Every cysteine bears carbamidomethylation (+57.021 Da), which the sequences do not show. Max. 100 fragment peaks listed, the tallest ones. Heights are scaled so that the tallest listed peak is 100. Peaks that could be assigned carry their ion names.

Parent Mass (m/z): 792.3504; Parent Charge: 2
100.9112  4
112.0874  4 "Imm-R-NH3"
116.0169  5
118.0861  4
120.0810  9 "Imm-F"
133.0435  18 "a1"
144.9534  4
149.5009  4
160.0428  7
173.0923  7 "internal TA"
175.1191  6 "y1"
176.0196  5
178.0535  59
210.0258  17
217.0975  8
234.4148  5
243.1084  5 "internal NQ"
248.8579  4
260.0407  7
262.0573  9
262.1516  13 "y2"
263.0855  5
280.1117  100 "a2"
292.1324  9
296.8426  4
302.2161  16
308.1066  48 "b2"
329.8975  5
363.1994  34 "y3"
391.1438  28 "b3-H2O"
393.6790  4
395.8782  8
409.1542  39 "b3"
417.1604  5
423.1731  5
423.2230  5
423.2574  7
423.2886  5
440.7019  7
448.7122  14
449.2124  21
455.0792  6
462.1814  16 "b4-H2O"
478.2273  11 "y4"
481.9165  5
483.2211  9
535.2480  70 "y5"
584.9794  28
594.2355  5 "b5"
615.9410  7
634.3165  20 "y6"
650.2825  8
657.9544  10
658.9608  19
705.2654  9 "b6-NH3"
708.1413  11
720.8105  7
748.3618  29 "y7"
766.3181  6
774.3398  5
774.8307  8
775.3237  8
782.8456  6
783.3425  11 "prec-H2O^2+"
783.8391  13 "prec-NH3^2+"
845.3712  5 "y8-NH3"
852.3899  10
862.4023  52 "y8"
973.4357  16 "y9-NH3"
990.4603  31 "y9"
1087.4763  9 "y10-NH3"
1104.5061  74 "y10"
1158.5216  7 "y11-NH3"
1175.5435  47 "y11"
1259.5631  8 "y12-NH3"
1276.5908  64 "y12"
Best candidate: CFTANQNNVGDTSR (0.99)
Monoisotopic mass: 1582.6794 Da
Precursor mass error: +4.3 ppm
Explained intensity: 66%
Protein: Probable helicase senataxin (SETX, Q7Z333)
Location: 997-1010
Precursor neutral mass: 1582.686 Da
Order not fixed by the main ion series: C1-F2

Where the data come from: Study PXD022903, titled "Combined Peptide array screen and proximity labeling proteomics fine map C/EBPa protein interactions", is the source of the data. The sample was prepared from Homo sapiens. Recorded for this sample: strain: NB4; material: cells; extract: neutravidin pulldown of biotinylated proteins; method: BioID, label-free DDA, Q Exactive HF-X. The enzyme used for digestion was trypsin. Fragmentation type: HCD.